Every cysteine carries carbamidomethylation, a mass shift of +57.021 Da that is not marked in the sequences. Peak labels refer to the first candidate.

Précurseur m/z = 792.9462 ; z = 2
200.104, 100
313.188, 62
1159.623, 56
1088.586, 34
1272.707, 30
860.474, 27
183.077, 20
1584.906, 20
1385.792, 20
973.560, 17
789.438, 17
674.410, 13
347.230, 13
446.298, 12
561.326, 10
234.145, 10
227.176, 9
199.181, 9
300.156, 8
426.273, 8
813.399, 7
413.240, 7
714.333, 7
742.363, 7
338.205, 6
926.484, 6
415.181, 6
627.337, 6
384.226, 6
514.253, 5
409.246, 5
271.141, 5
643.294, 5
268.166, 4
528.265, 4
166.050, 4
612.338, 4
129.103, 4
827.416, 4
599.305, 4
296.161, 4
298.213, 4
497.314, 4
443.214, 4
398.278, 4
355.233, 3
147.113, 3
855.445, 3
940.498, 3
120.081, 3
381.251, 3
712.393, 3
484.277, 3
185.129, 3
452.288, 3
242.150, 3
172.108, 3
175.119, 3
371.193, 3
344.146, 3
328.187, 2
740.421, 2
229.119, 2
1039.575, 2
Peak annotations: 147.113 -> y1 +K, 234.145 -> y2 +S, 347.230 -> y3 +L, 446.298 -> y4 +V, 561.326 -> y5 +D, 674.410 -> y6 +L, 789.438 -> y7 +D, 860.474 -> y8 +A, 973.560 -> y9 +L, 1088.586 -> y10 +D, 1159.623 -> y11 +A, 1272.707 -> y12 +L, 1385.792 -> y13 +L, 200.104 -> b2 +AQ, 313.188 -> b3 +L, 426.273 -> b4 +L, 497.314 -> b5 +A, 612.338 -> b6 +D, 129.103 -> y1-H2O, 183.077 -> b2-NH3, 296.161 -> b3-NH3, 409.246 -> b4-NH3, 172.108 -> a2, 398.278 -> a4, 185.129 -> LA internal, 199.181 -> LL-CO internal, 227.176 -> LL internal, 229.119 -> DL internal, 242.150 -> QL internal, 298.213 -> LLA internal, 300.156 -> LAD internal, 328.187 -> LDV internal, 344.146 -> DLD internal, 355.233 -> QLL internal, 371.193 -> ADLA internal, 413.240 -> LLAD internal, 415.181 -> DLAD internal, 443.214 -> DLDV internal
Proposed peptide: AQLLADLADLDVLSK (confident, 99%)
Precursor error: +0.5 ppm
Backbone bonds with an ion: 13 of 14
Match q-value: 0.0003
From protein: Acetyl-coenzyme A carboxylase carboxyl transferase subunit alpha (accA, A0A3R8ZY51)
Position in protein: 288-302
Taxon: Enterobacter cloacae
Observed mass: 1583.878 Da

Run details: The sample originates from Enterobacter cloacae. Recorded for this sample: strain: ATCC 23355; material: cell lysate; extract: streptavidin enrichment of click-labelled proteins. Proteins were proteolysed with trypsin. Instrument for these spectra: Q Exactive Plus. Fragments with a clear isotope pattern were recalculated as singly charged ions.